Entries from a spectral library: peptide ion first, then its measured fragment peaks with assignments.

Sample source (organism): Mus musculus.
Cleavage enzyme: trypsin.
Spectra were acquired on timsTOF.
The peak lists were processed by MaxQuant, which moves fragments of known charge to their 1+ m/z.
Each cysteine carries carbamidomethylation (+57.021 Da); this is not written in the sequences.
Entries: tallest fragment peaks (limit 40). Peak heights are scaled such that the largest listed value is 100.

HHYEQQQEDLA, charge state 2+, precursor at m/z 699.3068
1195.478 <69.95> <b9>
1119.565 <32.17>
951.407 <35.43> <b7>
876.385 <10.50>
823.350 <33.24> <b6>
719.373 <9.61>
695.290 <36.69> <b5>
677.863 <11.28>
589.727 <12.36> <b9-NH3++>
567.233 <16.29> <b4>
502.772 <30.58>
471.292 <28.62>
467.694 <11.18> <b7-NH3++>
438.189 <11.51> <b3>
420.691 <12.82>
420.178 <14.37> <b3-H2O>
412.179 <24.40> <b6++>
373.135 <12.34> <int. QED>
356.660 <9.76>
275.126 <35.45> <b2>
274.104 <17.80>
244.166 <100.00>
240.097 <20.55>
229.118 <14.67>
228.134 <14.96>
226.154 <11.27>
203.140 <22.14> <y2>
201.124 <25.09>
175.119 <20.17>
152.057 <69.51>
147.113 <21.92>
143.118 <9.20>
136.076 <19.99> <immonium Y>
136.062 <14.93>
130.086 <10.82>
129.103 <52.39>
113.071 <9.87>
110.072 <34.69> <immonium H>
102.055 <15.54> <immonium E>
101.071 <48.77> <immonium Q>
Probability: 99%

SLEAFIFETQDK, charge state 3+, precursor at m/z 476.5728
804.441 <24.11>
767.357 <11.59> <y6>
727.438 <4.23>
707.388 <14.33>
620.288 <7.86> <y5>
614.351 <8.91>
594.304 <15.69>
491.247 <11.80> <y4>
459.281 <3.98>
447.236 <4.67>
401.203 <6.79> <b4>
330.167 <6.77> <b3>
309.204 <6.30>
262.138 <12.03> <y2>
233.165 <5.68>
227.176 <8.90>
217.134 <6.96>
211.144 <5.08>
201.123 <17.16> <b2>
201.087 <4.79> <int. EA>
199.181 <11.33>
191.104 <16.04>
186.123 <3.85>
183.149 <10.55>
177.114 <6.91>
175.119 <6.67>
173.129 <21.58> <a2>
152.057 <3.95>
147.113 <12.68> <y1>
143.118 <9.45>
136.076 <14.58>
133.086 <20.54>
130.086 <8.06> <y1-NH3>
130.065 <5.56>
129.102 <16.91> <y1-H2O>
120.081 <100.00> <immonium F>
110.072 <7.42>
103.055 <5.05>
102.056 <6.73> <immonium E>
101.071 <7.58> <immonium Q>
Probability: 99%

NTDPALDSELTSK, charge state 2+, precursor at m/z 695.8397
1060.552 <100.00> <y10>
904.406 <17.78>
892.468 <16.19> <y8>
819.424 <37.66>
779.376 <16.56> <y7>
678.339 <16.44>
664.352 <14.97> <y6>
434.226 <26.28>
416.214 <36.03>
398.204 <13.24>
320.160 <15.37>
313.115 <12.23> <b3-H2O>
312.049 <16.32>
303.129 <29.47> <a3>
263.139 <30.53>
235.144 <33.17>
219.134 <13.07>
216.098 <63.14> <b2>
215.139 <16.38>
201.123 <14.92>
199.072 <24.09> <b2-NH3>
198.087 <26.35> <b2-H2O>
188.103 <20.84> <a2>
187.144 <12.25>
186.124 <14.37>
185.092 <11.83>
171.076 <17.69>
169.097 <12.85>
159.077 <11.69>
152.057 <75.27>
147.113 <17.05> <y1>
143.118 <16.08>
141.102 <12.34>
136.076 <43.58>
136.062 <37.28>
129.102 <36.18> <y1-H2O>
120.081 <22.21>
112.051 <47.32>
110.072 <28.66>
101.071 <15.02>
Probability: 99%

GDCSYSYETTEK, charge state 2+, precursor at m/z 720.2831
1144.499 <14.59>
1143.515 <68.83>
1107.483 <41.04> <y9>
1020.449 <54.39> <y8>
949.475 <21.24>
857.385 <91.74> <y7>
792.342 <12.40>
607.290 <23.76> <y5>
478.250 <12.95> <y4>
333.086 <14.85> <b3>
311.097 <14.05>
298.103 <27.31>
258.145 <29.39> <y2-H2O>
248.069 <12.64>
207.113 <67.08>
204.087 <76.16>
187.144 <25.16>
177.102 <33.89>
175.119 <34.30>
173.055 <25.85> <b2>
169.097 <20.02>
168.065 <36.85>
163.060 <23.59>
157.061 <16.86>
152.057 <52.61>
147.113 <51.52> <y1>
145.049 <14.28>
141.102 <27.04>
138.055 <80.90>
136.076 <54.07> <immonium Y>
133.043 <79.38> <immonium C(cam)>
130.086 <25.29> <y1-NH3>
129.102 <100.00> <y1-H2O>
127.050 <13.66>
127.039 <28.15>
126.056 <46.60>
120.081 <44.38>
110.072 <94.67>
102.055 <22.36> <immonium E>
101.071 <50.38>
Probability: 99%

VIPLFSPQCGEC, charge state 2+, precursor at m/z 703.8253
1768.984 <21.14>
1613.913 <8.76>
1194.492 <21.41> <y10>
1016.446 <33.28>
965.401 <11.42>
887.409 <8.06>
867.455 <8.94>
837.282 <49.68> <y7>
830.386 <18.16>
827.462 <30.05>
796.409 <10.47>
754.453 <7.56> <b7>
750.253 <100.00> <y6>
670.358 <16.32> <int. PLFSPQ>
668.327 <8.24>
659.245 <16.25>
657.398 <12.54> <b6>
643.378 <13.26>
572.213 <24.43> <int. PQCGE>
569.310 <11.08>
544.312 <8.91>
526.301 <11.21>
525.143 <46.61> <y4>
457.280 <20.94>
445.245 <43.09> <int. PLFS>
427.233 <17.08>
386.148 <13.23> <int. PQC>
365.111 <11.92> <y3>
358.212 <47.61> <int. PLF>
347.102 <30.15> <y3-H2O>
310.212 <14.12> <b3>
308.090 <7.57> <y2>
290.080 <19.82> <y2-H2O>
263.102 <8.70>
260.197 <7.56>
235.107 <35.33>
226.118 <14.43>
213.160 <19.15> <b2>
211.144 <47.09>
201.123 <10.83>
Probability: 99%

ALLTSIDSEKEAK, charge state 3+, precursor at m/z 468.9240
1006.503 <29.88> <y9>
918.535 <86.52>
897.542 <17.27>
837.412 <9.25>
806.388 <40.97> <y7>
762.444 <12.72>
736.361 <14.79>
707.445 <23.60>
691.362 <19.01> <y6>
607.318 <9.45>
578.278 <14.38>
284.161 <11.71>
266.151 <9.11>
251.102 <9.50>
218.151 <12.05> <y2>
215.140 <19.10>
213.087 <9.42>
201.124 <16.93> <y2-NH3>
199.182 <10.36>
197.128 <9.74>
189.087 <11.42>
187.145 <25.00>
185.165 <9.41>
185.129 <31.15> <b2>
185.093 <11.40>
175.119 <14.45>
173.129 <31.52>
157.134 <100.00> <a2>
147.113 <42.46> <y1>
143.118 <12.47>
142.123 <13.23>
136.076 <28.05>
132.102 <10.35>
130.087 <32.15> <y1-NH3>
129.103 <65.92> <y1-H2O>
120.081 <33.23>
110.072 <17.32>
104.053 <9.14>
102.055 <10.30> <immonium E>
101.072 <22.58>
Probability: 99%